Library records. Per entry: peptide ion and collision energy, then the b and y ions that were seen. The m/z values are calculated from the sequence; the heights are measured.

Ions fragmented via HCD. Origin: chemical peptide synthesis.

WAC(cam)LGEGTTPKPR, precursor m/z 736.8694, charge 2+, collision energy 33
175.119 8% "y1"
258.124 24% "b2"
272.172 23% "y2"
400.267 2% "y3"
418.154 52% "b3"
471.754 4% "y9(2+)"
497.319 28% "y4"
528.296 3% "y10(2+)"
531.238 5% "b4"
588.260 4% "b5"
598.367 11% "y5"
608.311 39% "y11(2+)"
643.830 15% "y12(2+)"
699.415 8% "y6"
717.302 4% "b6"
756.436 45% "y7"
885.479 20% "y8"
942.500 100% "y9"
1055.584 42% "y10"
1215.615 38% "y11"
1286.652 14% "y12"

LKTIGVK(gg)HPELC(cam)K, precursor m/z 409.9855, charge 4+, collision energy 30
147.113 15% "y1"
242.186 27% "b2"
307.143 30% "y2"
323.665 100% "y5(2+)"
343.234 14% "b3"
375.534 16% "y8(3+)"
392.195 10% "y6(2+)"
394.541 2% "y9(3+)"
420.228 28% "y3"
432.236 5% "y10(3+)"
456.318 1% "b4"
496.306 2% "b8(2+)"
508.617 33% "y12(3+)"
513.263 29% "y7(2+)"
513.340 6% "b5"
549.270 26% "y4"
562.798 63% "y8(2+)"
591.308 73% "y9(2+)"
609.354 4% "b10(2+)"
612.408 3% "b6"
646.323 95% "y5"
647.850 17% "y10(2+)"
698.374 15% "y11(2+)"
783.382 28% "y6"
1025.520 4% "y7"
1124.588 4% "y8"
1181.609 3% "y9"

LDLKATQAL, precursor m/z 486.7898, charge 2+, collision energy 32
132.102 100% "y1"
203.139 56% "y2"
229.118 56% "b2"
321.695 2% "b6(2+)"
331.198 4% "y3"
342.202 8% "b3"
385.724 7% "b7(2+)"
421.243 1% "b8(2+)"
430.248 2% "y8(2+)"
432.245 2% "y4"
470.297 9% "b4"
503.282 1% "y5"
541.334 26% "b5"
631.377 22% "y6"
642.382 21% "b6"
744.461 28% "y7"
770.441 31% "b7"
841.478 21% "b8"
859.488 21% "y8"

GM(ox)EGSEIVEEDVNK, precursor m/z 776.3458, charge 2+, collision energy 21
147.113 10% "y1"
205.064 46% "b2"
261.156 27% "y2"
334.107 30% "b3"
360.224 14% "y3"
391.128 13% "b4"
475.251 28% "y4"
478.160 14% "b5"
604.294 30% "y5"
607.203 21% "b6"
674.317 29% "y12(2+)"
720.287 44% "b7"
733.336 88% "y6"
747.835 10% "y13(2+)"
819.355 42% "b8"
832.405 100% "y7"
945.489 53% "y8"
948.398 14% "b9"
1074.531 32% "y9"
1077.440 12% "b10"
1161.563 23% "y10"
1192.467 7% "b11"
1218.585 41% "y11"
1291.536 11% "b12"
1347.627 47% "y12"
1405.579 6% "b13"

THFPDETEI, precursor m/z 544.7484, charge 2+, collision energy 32
132.102 68% "y1"
239.114 61% "b2"
261.145 16% "y2"
386.182 100% "b3"
598.262 23% "b5"
727.305 36% "b6"
828.352 24% "b7"
957.395 31% "b8"

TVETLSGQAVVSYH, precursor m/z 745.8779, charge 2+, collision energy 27
156.077 24% "y1"
201.123 80% "b2"
330.166 22% "b3"
406.172 37% "y3"
431.214 29% "b4"
505.241 38% "y4"
604.309 14% "y5"
675.346 23% "y6"
860.426 57% "y8"
947.458 100% "y9"
1060.542 31% "y10"
1161.590 37% "y11"
1290.632 35% "y12"

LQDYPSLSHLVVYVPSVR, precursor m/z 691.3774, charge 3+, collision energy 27
175.119 3% "y1"
229.640 3% "y4(2+)"
242.150 69% "b2"
357.177 32% "b3"
458.272 27% "y4"
520.240 7% "b4"
521.254 5% "b9(2+)"
557.341 9% "y5"
577.796 5% "b10(2+)"
584.846 5% "y10(2+)"
627.330 4% "b11(2+)"
628.362 4% "y11(2+)"
676.864 3% "b12(2+)"
684.904 1% "y12(2+)"
720.404 23% "y6"
728.420 5% "y13(2+)"
776.946 95% "y14(2+)"
819.472 27% "y7"
858.478 34% "y15(2+)"
915.991 100% "y16(2+)"
918.541 24% "y8"
980.020 7% "y17(2+)"
1031.625 8% "y9"
1168.684 4% "y10"
1255.716 4% "y11"

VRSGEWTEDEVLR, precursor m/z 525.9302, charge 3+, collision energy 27
175.119 15% "y1"
256.177 3% "b2"
288.203 23% "y2"
316.174 2% "y5(2+)"
358.180 8% "b6(2+)"
380.695 2% "y6(2+)"
387.271 28% "y3"
408.704 13% "b7(2+)"
431.219 10% "y7(2+)"
516.314 32% "y4"
529.273 53% "b5"
617.291 2% "y10(2+)"
631.341 100% "y5"
715.352 92% "b6"
760.384 73% "y6"
816.400 25% "b7"
861.431 29% "y7"
945.442 10% "b8"
1060.469 2% "b9"
1189.512 2% "b10"

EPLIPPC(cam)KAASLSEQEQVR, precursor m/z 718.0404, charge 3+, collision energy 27
175.119 1% "y1"
340.187 4% "b3"
453.271 4% "b4"
531.289 1% "y4"
659.347 2% "y5"
753.372 1% "y13(2+)"
788.390 2% "y6"
801.899 6% "y14(2+)"
850.425 100% "y15(2+)"
875.422 6% "y7"
906.967 2% "y16(2+)"
988.506 2% "y8"
1075.538 2% "y9"
1146.575 2% "y10"
1217.612 1% "y11"

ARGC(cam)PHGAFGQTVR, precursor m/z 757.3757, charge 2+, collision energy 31
175.119 100% "y1"
228.146 33% "b2"
274.187 13% "y2"
285.167 10% "b3"
404.188 10% "b8(2+)"
445.198 27% "b4"
486.754 20% "y9(2+)"
535.281 27% "y10(2+)"
560.315 17% "y5"
570.262 30% "b11(2+)"
620.786 33% "b12(2+)"
643.807 27% "y12(2+)"
670.320 23% "b13(2+)"
679.309 37% "b6"
707.383 13% "y6"
721.857 13% "y13(2+)"
778.421 10% "y7"
807.368 13% "b8"
835.442 47% "y8"
954.436 13% "b9"
972.501 10% "y9"
1011.458 17% "b10"
1069.554 63% "y10"
1240.564 13% "b12"
1286.606 63% "y12"
1339.632 50% "b13"